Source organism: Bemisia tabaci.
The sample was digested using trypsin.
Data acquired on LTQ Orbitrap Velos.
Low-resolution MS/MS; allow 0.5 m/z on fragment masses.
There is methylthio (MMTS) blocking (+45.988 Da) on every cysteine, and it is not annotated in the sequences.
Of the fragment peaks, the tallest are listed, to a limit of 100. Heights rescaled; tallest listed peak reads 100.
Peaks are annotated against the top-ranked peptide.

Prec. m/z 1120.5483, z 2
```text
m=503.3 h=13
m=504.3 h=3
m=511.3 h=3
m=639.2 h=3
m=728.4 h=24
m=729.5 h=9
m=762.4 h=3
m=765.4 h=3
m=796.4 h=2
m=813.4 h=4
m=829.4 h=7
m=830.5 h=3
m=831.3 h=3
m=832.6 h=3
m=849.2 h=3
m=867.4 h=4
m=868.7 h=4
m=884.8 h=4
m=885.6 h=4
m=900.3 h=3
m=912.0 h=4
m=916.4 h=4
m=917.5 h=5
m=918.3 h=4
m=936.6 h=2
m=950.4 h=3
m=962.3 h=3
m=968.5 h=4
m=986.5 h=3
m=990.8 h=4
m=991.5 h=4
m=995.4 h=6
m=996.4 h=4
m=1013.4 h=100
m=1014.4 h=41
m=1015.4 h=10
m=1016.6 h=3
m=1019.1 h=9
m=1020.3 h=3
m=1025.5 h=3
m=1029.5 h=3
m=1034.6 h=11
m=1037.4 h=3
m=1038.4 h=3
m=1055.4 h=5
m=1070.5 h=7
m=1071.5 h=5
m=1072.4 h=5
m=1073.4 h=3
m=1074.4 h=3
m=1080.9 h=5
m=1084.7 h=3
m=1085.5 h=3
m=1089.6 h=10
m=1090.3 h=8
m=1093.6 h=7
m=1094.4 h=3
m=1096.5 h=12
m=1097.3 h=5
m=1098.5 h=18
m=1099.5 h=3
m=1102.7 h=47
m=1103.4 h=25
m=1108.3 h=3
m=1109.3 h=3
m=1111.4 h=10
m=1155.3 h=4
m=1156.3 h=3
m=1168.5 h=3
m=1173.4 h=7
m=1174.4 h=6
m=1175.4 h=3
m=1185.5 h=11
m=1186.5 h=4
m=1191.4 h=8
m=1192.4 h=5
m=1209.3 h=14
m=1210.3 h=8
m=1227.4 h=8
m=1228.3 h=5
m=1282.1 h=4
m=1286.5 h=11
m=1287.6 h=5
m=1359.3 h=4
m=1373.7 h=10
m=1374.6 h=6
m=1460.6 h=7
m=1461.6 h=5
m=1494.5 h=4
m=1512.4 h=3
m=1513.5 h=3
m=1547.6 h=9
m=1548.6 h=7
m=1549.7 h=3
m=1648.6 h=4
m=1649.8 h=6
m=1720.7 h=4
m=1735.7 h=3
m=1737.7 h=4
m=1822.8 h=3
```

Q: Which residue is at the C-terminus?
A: The residue is lysine (K).

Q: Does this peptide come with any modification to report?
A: No, none to report.

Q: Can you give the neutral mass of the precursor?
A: The calculation (m/z − 1.00728) × 2 returns 2239.082 Da.

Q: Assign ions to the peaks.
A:
y5+: 503.3
y7+ +PK: 728.4
y8+ +T: 829.4
y9+ +S: 916.4
y10+ +P: 1013.4
y12+ +AT: 1185.5
y13+ +T: 1286.5
y14+ +S: 1373.7
y15+ +S: 1460.6
y16+ +S: 1547.6
y17+ +T: 1648.6
y18+ +S: 1735.7
y19+ +S: 1822.8
y22++ +SGT: 1034.6
b10+: 867.4
b12+ +ST: 1055.4
b14+ +AT: 1227.4
b17+ +PST: 1512.4
b19+ +PK: 1737.7
y10-H2O+: 995.4
y11-H2O+: 1096.5
y12-NH3+: 1168.5
b10-H2O+: 849.2
b12-H2O+: 1037.4
b13-H2O+: 1108.3
b14-H2O+: 1209.3
b17-H2O+: 1494.5
b19-NH3+: 1720.7
precursor-H2O++: 1111.4
y5+ isotope: 504.3
y7+ isotope: 729.5
y8+ isotope: 830.5
y10+ isotope: 1014.4
y11-H2O+ isotope: 1097.3
y12+ isotope: 1186.5
b14-H2O+ isotope: 1210.3
b14+ isotope: 1228.3
y13+ isotope: 1287.6
y14+ isotope: 1374.6
y15+ isotope: 1461.6
b17+ isotope: 1513.5
y16+ isotope: 1548.6

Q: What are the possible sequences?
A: ATSGTSSTSSSTATPSTPKPSTAK (prob. 0.99)

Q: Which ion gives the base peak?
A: The ion observed at m/z 1013.4 is y10+. It represents the last 10 residues (PSTPKPSTAK), charge 1+.

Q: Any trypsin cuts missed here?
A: No missed sites.

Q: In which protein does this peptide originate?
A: Proteasomal ubiquitin receptor ADRM1 homolog (BEMITA_LOCUS9593, A0A9P0AFZ9), residues 186 to 209.